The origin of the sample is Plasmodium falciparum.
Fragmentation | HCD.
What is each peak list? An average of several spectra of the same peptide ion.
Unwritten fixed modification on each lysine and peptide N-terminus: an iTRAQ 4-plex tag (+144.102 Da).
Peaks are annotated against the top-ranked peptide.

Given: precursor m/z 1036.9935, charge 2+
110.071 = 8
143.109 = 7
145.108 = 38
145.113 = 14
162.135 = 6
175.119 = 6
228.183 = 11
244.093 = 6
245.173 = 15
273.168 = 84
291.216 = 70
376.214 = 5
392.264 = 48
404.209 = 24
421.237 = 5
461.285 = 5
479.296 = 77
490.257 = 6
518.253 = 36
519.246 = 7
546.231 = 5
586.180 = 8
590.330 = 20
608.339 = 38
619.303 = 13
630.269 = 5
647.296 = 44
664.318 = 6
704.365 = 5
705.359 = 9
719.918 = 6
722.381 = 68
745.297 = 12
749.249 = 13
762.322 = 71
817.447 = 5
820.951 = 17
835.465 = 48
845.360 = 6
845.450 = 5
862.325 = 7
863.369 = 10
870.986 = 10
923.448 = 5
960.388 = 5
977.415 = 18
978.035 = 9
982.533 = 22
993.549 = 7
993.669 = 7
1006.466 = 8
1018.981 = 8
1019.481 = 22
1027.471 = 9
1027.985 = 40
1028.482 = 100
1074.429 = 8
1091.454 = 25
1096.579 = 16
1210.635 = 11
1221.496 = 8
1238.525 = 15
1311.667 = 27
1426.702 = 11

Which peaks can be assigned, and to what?
y1 +K	291.216
y2 +T	392.264
y3 +S	479.296
y4 +E	608.339
y5 +N	722.381
y6 +L	835.465
y7 +F	982.533
y8 +N	1096.579
y10 +TN	1311.667
y11 +D	1426.702
b1 +Q	273.168
b2 +M	404.209
b3 +N	518.253
b4 +E	647.296
b5 +D	762.322
b6 +T	863.369
b7 +N	977.415
b8 +N	1091.454
b9 +F	1238.525
y3-H2O	461.285
y4-H2O	590.330
y5-H2O	704.365
y5-NH3	705.359
b4-NH3	630.269
b5-NH3	745.297
b6-H2O	845.360
b7-NH3	960.388
b8-NH3	1074.429
b9-NH3	1221.496
a1	245.173
a2	376.214
a3	490.257
a4	619.303
precursor-H2O++	1027.985
precursor-NH3++	1028.482
int(NE)	244.093
intact tag	145.108

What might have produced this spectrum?
QMNEDTNNFLNESTK (confidence 0.99)

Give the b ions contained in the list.
b1, b2, b3, b4, b5, b6, b7, b8 and b9.

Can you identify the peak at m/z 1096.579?
Peak m/z 1096.579 -> y8: the last 8 residues (NFLNESTK), charge 1+.

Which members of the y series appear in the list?
y1, y2, y3, y4, y5, y6, y7, y8, y10 and y11.